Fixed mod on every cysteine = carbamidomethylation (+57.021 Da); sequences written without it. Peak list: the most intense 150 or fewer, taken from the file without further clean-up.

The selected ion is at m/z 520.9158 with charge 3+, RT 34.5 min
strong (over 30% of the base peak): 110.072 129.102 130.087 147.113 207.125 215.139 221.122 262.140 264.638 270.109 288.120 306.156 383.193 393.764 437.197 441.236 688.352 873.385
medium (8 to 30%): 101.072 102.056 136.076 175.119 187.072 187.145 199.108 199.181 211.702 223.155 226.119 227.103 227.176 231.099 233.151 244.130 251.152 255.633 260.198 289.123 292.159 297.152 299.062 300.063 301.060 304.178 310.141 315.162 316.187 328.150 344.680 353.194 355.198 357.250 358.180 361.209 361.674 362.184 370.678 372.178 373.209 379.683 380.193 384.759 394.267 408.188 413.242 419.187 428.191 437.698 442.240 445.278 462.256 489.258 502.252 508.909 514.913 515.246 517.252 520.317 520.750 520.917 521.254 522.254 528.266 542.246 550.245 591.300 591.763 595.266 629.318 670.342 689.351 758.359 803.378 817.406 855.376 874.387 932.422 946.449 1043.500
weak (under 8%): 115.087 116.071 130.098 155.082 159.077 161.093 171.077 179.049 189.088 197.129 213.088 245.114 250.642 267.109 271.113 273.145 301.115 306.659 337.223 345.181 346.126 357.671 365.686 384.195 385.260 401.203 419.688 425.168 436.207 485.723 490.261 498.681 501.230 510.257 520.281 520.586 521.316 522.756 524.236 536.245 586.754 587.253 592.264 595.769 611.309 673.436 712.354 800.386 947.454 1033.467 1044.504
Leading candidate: RFHSTEDPETVDK
Conf.: 99%
Mods: none | Chemical formula: C66H101N19O25 | Theoretical neutral mass: 1559.7216 Da
Assigned peaks:
147.11	y1
262.14	y2
361.21	y3
462.26	y4
591.30	y5
688.35	y6
344.68	y6 2+
803.38	y7
932.42	y8
1033.47	y9
304.18	b2
441.24	b3
221.12	b3 2+
528.27	b4
264.64	b4 2+
629.32	b5
315.16	b5 2+
758.36	b6
379.68	b6 2+
873.39	b7
437.20	b7 2+
485.72	b8 2+
550.25	b9 2+
129.10	y1-H2O
130.09	y1-NH3
244.13	y2-H2O
245.11	y2-NH3
670.34	y6-H2O
510.26	b4-H2O
255.63	b4-H2O 2+
611.31	b5-H2O
306.16	b5-H2O 2+
370.68	b6-H2O 2+
855.38	b7-H2O
428.19	b7-H2O 2+
591.76	b10-H2O 2+
413.24	a3
514.91	p-H2O 3+
520.92	p 3+
161.09	ST-CO internal
171.08	ST-H2O internal
189.09	ST internal
199.11	PE-CO internal
213.09	DP internal
227.10	PE internal
231.10	TE internal
310.14	PET-H2O internal
328.15	PET internal
346.13	TED internal
542.25	PETVD internal
102.06	imm(E)
110.07	imm(H)
306.66	b5-H2O 2+ iso1
345.18	y6 2+ iso1
437.70	b7 2+ iso1
442.24	b3 iso1
515.25	p-H2O 3+ iso1
521.25	p 3+ iso1
592.26	b10-H2O 2+ iso1
689.35	y6 iso1
874.39	b7 iso1

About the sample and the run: The sample material stems from Homo sapiens. Recorded for this sample: material: stimulated saliva; extract: LysC and trypsin digest; method: nano-LC C18 reversed phase, Q Exactive HF, top12 DDA HCD. The fragmentation method was HCD.